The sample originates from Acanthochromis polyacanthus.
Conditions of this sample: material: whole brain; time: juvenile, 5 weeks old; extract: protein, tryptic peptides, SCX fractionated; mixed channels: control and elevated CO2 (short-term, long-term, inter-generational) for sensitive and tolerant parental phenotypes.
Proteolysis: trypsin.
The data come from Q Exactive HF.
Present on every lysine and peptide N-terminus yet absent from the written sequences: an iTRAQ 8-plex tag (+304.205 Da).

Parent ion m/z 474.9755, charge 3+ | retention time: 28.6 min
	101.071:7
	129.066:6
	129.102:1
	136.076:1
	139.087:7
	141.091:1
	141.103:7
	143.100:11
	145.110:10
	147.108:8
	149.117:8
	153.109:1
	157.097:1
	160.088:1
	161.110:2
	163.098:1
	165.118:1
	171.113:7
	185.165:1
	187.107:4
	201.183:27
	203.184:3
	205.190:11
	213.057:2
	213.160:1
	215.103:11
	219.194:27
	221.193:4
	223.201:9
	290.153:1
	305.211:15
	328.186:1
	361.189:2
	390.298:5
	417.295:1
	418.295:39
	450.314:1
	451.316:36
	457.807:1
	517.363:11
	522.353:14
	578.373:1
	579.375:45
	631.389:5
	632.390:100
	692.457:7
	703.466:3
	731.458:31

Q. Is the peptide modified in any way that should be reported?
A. No, none.

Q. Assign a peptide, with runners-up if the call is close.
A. IVDVLGAK
P(correct): 0.99

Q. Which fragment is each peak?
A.
* 451.316 = y1
* 522.353 = y2
* 579.375 = y3
* 692.457 = y4
* 418.295 = b1
* 517.363 = b2
* 632.390 = b3
* 731.458 = b4
* 390.298 = a1
* 703.466 = a4
* 101.071 = int. GA-CO
* 129.066 = int. GA
* 171.113 = int. LG
* 185.165 = int. VL-CO
* 187.107 = int. VD-CO
* 213.160 = int. VL
* 215.103 = int. VD
* 328.186 = int. DVL
* 305.211 = whole tag

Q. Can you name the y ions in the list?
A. y1, y2, y3 and y4.

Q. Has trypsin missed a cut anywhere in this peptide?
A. No, none.

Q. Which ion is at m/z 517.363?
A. m/z 517.363 = b2; the first 2 residues (IV), charge 1+.

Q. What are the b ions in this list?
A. b1, b2, b3 and b4.